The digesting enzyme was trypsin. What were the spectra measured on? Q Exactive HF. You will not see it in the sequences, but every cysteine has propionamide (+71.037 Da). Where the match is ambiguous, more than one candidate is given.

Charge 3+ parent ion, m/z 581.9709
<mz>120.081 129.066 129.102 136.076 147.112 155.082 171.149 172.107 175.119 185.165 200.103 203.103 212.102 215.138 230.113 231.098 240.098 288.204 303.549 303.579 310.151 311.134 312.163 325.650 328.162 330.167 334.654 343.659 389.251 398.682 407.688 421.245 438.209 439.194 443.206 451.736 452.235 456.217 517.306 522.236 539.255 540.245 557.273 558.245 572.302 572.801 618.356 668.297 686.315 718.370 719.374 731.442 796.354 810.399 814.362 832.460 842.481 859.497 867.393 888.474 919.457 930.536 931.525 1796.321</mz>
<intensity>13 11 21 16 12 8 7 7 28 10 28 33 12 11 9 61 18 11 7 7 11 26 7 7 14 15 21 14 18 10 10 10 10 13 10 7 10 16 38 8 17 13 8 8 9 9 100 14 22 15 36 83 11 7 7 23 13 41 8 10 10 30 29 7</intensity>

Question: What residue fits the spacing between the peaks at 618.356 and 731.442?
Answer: The gap comes to 113.086. The residue that fits is leucine or isoleucine (L/I), residue mass 113.084.

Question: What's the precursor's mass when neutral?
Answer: Mass (neutral) 1742.891 Da, computed as (m/z − 1.00728) × 3.

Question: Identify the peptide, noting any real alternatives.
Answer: QQAQTEQAQLTQTLR
ID confidence: 0.99

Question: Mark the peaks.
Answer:
m/z 618.36: y5
m/z 731.44: y6
m/z 231.10: internal-TE
m/z 859.50: y7
m/z 517.31: y4
m/z 203.10: internal-TE-CO
m/z 930.54: y8
m/z 200.10: internal-QA
m/z 175.12: y1
m/z 311.13: b3-NH3
m/z 686.32: b6
m/z 240.10: b2-NH3
m/z 389.25: y3
m/z 539.26: b5-H2O
m/z 456.22: b4
m/z 328.16: b3
m/z 668.30: b6-H2O
m/z 439.19: b4-NH3
m/z 540.25: b5-NH3
m/z 842.48: y7-NH3
m/z 212.10: internal-QT-H2O
m/z 288.20: y2
m/z 796.35: b7-H2O
m/z 215.14: internal-LT
m/z 310.15: b3-H2O
m/z 438.21: b4-H2O
m/z 421.25: y7-H2O++
m/z 230.11: internal-QT
m/z 557.27: b5
m/z 867.39: b8-H2O
m/z 172.11: internal-QA-CO
m/z 814.36: b7

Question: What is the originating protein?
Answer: Nuclear mitotic apparatus protein 1 (NUMA1, A0ABI0P0E9), residues 525 to 539.

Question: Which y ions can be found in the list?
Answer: y1, y2, y3, y4, y5, y6, y7 and y8.